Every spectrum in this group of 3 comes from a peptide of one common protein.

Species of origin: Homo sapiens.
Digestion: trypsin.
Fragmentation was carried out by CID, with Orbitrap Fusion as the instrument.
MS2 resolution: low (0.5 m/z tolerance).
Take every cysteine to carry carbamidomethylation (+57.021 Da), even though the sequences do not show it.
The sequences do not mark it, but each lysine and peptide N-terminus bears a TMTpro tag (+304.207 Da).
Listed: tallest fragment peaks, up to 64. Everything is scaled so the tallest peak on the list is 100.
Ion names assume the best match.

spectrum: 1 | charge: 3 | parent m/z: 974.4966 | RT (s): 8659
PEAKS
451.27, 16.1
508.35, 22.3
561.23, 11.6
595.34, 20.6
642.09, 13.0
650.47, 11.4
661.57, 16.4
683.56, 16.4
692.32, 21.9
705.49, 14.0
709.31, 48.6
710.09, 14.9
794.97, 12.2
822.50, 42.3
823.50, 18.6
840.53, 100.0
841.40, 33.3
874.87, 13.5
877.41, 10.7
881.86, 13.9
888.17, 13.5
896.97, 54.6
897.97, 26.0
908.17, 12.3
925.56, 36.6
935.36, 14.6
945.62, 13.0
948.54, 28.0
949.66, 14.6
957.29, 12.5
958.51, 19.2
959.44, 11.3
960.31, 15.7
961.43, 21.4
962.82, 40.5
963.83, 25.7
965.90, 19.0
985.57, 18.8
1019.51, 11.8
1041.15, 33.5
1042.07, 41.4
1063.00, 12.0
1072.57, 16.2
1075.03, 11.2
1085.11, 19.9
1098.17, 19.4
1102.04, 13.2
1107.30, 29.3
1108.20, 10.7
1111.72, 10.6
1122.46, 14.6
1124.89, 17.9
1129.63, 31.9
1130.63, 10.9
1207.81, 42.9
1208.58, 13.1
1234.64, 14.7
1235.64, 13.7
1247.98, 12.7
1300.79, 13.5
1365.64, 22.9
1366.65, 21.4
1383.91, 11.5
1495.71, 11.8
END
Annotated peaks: 840.53 is b11++; 896.97 is b12++; 709.31 is y4; 1207.81 is b18++; 822.50 is y5; 925.56 is b13++; 1129.63 is y8; 1107.30 is b16++; 1365.64 is b8; 508.35 is y2; 1366.65 is b8 iso1; 595.34 is y3; 1098.17 is b16-H2O++; 985.57 is y6; 823.50 is y5 iso1; 1072.57 is y7; 451.27 is y1; 1234.64 is b7; 935.36 is b5; 705.49 is y11-H2O++; 1235.64 is b7 iso1; 650.47 is y10++; 1130.63 is y8 iso1
Best hit: EQVCNWLMEQGLGSYLNSGK [0.99]

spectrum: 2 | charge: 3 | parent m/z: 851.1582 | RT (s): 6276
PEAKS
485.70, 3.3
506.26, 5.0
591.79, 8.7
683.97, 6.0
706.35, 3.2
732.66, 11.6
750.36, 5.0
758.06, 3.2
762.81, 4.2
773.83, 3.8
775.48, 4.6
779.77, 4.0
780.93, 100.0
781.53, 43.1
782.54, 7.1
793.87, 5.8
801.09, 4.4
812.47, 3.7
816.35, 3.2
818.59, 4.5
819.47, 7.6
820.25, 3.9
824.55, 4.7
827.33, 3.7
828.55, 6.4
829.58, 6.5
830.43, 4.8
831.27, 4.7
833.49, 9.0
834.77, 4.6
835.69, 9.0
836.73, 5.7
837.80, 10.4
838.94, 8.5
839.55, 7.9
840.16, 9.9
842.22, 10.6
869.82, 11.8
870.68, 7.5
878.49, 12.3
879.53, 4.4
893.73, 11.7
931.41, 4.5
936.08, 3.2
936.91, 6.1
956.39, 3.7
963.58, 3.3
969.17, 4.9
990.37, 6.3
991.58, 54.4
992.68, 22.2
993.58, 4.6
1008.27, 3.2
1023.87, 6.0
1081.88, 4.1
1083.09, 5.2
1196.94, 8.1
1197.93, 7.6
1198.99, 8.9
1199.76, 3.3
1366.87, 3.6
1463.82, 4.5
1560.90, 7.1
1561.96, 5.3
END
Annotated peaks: 780.93 is y9++; 991.58 is b6; 992.68 is b6 iso1; 878.49 is b5; 732.66 is y8++; 837.80 is y10++; 591.79 is y5++; 1560.90 is y9; 1023.87 is y13++; 683.97 is y7++; 1561.96 is y9 iso1; 506.26 is b2; 750.36 is b4; 1463.82 is y8; 879.53 is b5 iso1; 1366.87 is y7
Best hit: NSPFQIPPPSPDSKK [0.99]

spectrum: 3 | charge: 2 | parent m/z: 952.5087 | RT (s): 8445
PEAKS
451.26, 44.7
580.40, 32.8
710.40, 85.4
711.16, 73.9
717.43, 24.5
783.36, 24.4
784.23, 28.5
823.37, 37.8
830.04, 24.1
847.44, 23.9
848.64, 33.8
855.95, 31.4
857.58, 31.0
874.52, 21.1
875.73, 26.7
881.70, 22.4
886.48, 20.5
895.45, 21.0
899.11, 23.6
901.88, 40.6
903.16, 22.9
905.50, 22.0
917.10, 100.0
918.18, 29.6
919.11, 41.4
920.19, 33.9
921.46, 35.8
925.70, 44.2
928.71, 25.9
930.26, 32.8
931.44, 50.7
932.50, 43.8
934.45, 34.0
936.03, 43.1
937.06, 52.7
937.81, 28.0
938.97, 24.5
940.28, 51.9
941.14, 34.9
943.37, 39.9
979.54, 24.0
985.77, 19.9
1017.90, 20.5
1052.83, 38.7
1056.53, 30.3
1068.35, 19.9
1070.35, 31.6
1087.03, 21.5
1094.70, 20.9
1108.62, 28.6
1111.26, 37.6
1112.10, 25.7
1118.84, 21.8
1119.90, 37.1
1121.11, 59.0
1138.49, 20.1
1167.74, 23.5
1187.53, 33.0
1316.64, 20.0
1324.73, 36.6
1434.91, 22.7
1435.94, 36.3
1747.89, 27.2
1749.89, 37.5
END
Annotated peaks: 451.26 is y1; 925.70 is y5; 943.37 is parent-H2O++; 1324.73 is b9; 848.64 is b5; 1187.53 is y7; 580.40 is y2; 1056.53 is y6; 1108.62 is b7; 717.43 is b4; 979.54 is b6; 1316.64 is y8
Best hit: GLLEMMETDEK [0.99]

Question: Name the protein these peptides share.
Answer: Liprin-beta-1 (PPFIBP1, Q86W92).

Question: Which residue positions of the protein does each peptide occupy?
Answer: GLLEMMETDEK (57-67), NSPFQIPPPSPDSKK (570-584), EQVCNWLMEQGLGSYLNSGK (650-669).

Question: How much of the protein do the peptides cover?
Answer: Covered residues: 46/1011 (5%).